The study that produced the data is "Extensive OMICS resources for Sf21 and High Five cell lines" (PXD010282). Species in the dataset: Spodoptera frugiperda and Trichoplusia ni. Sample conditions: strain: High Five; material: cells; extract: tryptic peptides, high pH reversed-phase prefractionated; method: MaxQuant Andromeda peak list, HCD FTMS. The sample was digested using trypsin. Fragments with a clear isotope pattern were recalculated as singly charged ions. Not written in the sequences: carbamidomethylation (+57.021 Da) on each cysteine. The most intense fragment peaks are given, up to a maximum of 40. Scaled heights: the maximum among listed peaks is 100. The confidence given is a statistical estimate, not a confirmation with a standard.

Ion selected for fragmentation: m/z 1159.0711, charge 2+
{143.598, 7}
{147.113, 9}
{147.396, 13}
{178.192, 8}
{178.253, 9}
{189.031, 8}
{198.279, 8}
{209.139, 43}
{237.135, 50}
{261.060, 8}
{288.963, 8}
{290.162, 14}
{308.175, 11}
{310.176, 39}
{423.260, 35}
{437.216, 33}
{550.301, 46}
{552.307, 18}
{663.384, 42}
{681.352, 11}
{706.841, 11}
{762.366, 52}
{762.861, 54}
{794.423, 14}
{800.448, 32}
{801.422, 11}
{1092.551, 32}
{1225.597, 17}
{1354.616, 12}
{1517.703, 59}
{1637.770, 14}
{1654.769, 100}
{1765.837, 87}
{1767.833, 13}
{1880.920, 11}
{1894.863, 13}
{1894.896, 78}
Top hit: HVAELLHYESSEQLEELYK
Probability: 99%
Runners-up: n/a
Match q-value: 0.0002 | Observed mass: 2316.128 Da | Order taken from the database: H1-V2, S10-Q13
Fragment matches: y13+ (1654.769), b15+ (1765.837), b16+ (1894.896), y12+ (1517.703), b13++ isotope (762.861), b13++ (762.366), b2+ (237.135), b5+ (550.301), a2+ (209.139), b6+ (663.384), y2+ (310.176), y3+ (423.260), b4+ (437.216), b9+ (1092.551), b7+ (800.448), y4+ (552.307), y10+ (1225.597), y6+ (794.423), b3-H2O+ (290.162), y14+ (1767.833), y11+ (1354.616), b3+ (308.175), y5+ (681.352), y15+ (1880.920), y1+ (147.113)